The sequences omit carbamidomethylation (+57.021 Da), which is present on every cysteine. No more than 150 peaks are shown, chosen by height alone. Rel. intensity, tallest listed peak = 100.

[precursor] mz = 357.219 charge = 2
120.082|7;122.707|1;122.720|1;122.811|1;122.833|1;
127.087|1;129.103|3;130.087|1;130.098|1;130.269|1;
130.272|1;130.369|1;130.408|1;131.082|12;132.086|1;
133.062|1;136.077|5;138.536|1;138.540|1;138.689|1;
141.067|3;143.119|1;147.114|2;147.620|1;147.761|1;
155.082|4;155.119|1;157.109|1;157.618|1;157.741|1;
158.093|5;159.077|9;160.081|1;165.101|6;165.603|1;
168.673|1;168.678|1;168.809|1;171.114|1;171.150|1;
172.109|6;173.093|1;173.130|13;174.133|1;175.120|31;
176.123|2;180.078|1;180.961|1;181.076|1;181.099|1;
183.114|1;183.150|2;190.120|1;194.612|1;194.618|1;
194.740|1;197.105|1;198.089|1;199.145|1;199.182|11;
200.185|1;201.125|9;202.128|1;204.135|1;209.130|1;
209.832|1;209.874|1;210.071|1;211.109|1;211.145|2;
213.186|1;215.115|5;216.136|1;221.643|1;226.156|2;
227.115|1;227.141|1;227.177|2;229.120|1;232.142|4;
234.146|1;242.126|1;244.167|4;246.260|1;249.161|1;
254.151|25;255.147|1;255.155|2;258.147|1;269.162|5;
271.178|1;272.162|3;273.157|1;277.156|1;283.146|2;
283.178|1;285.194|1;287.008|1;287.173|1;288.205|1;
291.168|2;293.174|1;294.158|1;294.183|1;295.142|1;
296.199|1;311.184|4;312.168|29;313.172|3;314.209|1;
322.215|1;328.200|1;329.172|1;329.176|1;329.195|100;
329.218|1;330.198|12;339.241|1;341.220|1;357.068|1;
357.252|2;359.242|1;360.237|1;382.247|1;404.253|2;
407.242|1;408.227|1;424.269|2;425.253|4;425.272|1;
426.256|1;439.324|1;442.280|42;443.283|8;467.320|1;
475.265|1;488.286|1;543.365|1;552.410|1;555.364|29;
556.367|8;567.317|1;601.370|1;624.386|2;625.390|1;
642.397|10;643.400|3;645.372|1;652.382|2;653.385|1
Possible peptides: {"ASLLPGR": "99%"}
Elemental formula: C31H56N10O9
Theoretical neutral mass: 712.4232 Da
Explained intensity: 81%
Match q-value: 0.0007
Protein match: Large ribosomal subunit protein uL3 (rplC, A0A2C9CKH7)
Location: 72-78
Organism: Kuenenia stuttgartiensis
Fragment annotation: 175.12 (y1) | 232.14 (y2) | 329.20 (y3) | 442.28 (y4) | 221.64 (y4++) | 555.36 (y5) | 642.40 (y6) | 159.08 (b2) | 272.16 (b3) | 157.11 (y1-H2O) | 158.09 (y1-NH3) | 215.12 (y2-NH3) | 311.18 (y3-H2O) | 312.17 (y3-NH3) | 424.27 (y4-H2O) | 425.25 (y4-NH3) | 624.39 (y6-H2O) | 141.07 (b2-H2O) | 254.15 (b3-H2O) | 131.08 (a2) | 244.17 (a3) | 127.09 (PG-CO internal) | 155.08 (PG internal) | 173.13 (SL-CO internal) | 183.11 (SL-H2O internal) | 183.15 (LP-CO internal) | 199.18 (LL-CO internal) | 201.13 (SL internal) | 211.15 (LP internal) | 227.18 (LL internal) | 296.20 (SLL-H2O internal) | 314.21 (SLL internal) | 132.09 (a2 isotope) | 160.08 (b2 isotope) | 174.13 (SL-CO internal isotope) | 176.12 (y1 isotope) | 200.19 (LL-CO internal isotope) | 202.13 (SL internal isotope) | 255.16 (b3-H2O isotope) | 313.17 (y3-NH3 isotope) | 330.20 (y3 isotope) | 425.27 (y4-H2O isotope) | 426.26 (y4-NH3 isotope) | 443.28 (y4 isotope) | 556.37 (y5 isotope) | 625.39 (y6-H2O isotope) | 643.40 (y6 isotope)

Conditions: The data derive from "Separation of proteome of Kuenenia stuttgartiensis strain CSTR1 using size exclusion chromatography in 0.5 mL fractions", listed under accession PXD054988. The sample is from Candidatus Kuenenia stuttgartensis. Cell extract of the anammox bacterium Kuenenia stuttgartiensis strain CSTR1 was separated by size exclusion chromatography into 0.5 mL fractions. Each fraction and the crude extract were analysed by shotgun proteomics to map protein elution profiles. The sample: run type: fraction series; strain: CSTR1; material: cell extract; extract: size exclusion fraction F4 (0.5 mL); fraction: F4. Proteins were subjected to digestion with trypsin. The mass spectrometer used was Orbitrap Fusion, with HCD as the fragmentation method.